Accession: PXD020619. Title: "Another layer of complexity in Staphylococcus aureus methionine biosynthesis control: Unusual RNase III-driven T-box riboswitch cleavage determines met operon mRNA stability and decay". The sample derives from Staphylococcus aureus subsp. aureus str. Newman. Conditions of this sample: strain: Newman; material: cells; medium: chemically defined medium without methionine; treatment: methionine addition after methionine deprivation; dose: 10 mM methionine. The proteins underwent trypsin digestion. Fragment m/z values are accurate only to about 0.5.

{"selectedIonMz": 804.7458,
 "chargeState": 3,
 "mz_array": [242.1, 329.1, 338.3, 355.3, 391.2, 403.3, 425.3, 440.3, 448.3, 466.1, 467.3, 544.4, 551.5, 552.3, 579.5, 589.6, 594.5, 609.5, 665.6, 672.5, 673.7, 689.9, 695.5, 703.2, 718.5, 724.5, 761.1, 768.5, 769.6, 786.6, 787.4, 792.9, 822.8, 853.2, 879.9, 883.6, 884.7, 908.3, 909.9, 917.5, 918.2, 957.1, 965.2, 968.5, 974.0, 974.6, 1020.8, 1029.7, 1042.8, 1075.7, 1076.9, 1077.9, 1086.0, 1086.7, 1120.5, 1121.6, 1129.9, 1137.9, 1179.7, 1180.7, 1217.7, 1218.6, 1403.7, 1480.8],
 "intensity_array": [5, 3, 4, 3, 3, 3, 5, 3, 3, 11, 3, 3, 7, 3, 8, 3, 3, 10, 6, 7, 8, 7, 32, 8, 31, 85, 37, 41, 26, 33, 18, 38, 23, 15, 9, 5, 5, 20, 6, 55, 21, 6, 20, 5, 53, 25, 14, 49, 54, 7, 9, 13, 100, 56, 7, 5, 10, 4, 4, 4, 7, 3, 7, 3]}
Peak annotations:
355.3  y(3)
768.5  y(7)
883.6  y(8)
853.2  y(15)^2
917.5  y(16)^2
974.0  y(17)^2
1042.8  y(18)^2
695.5  y(18)^3
329.1  b(3)
466.1  b(4)
579.5  b(5)
589.6  b(10)^2
672.5  b(11)^2
822.8  b(14)^2
879.9  b(15)^2
1029.7  b(18)^2
1129.9  b(20)^2
338.3  y(3)-17
1217.7  y(11)-18
609.5  y(11)-18^2
448.3  b(4)-18
724.5  y(19)^3 or b(19)^3
908.3  b(16)^2 or y(16)-18^2
965.2  b(17)^2 or y(17)-18^2
1077.9  y(19)-17^2 or b(19)-17^2
1086.0  y(19)^2 or b(19)^2
769.6  y(7) isotope
Assignment: LQSHIENLQNR[Label:13C(6)15N(4)]GEDIGNEISK[Label:13C(6)15N(2)]
Certainty: 99%
Modifications: a heavy SILAC label on R11 and a heavy SILAC label on K21
Molecular formula: C87[13C]12H164N26[15N]6O37
Monoisotopic mass: 2411.2160 Da
Error: -0.2 ppm
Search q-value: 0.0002
Source protein: Uncharacterized protein (NWMN_1730, A0A0H3K972)
Position in protein: 101-121
Organism: Staphylococcus aureus
Precursor neutral mass: 2411.216 Da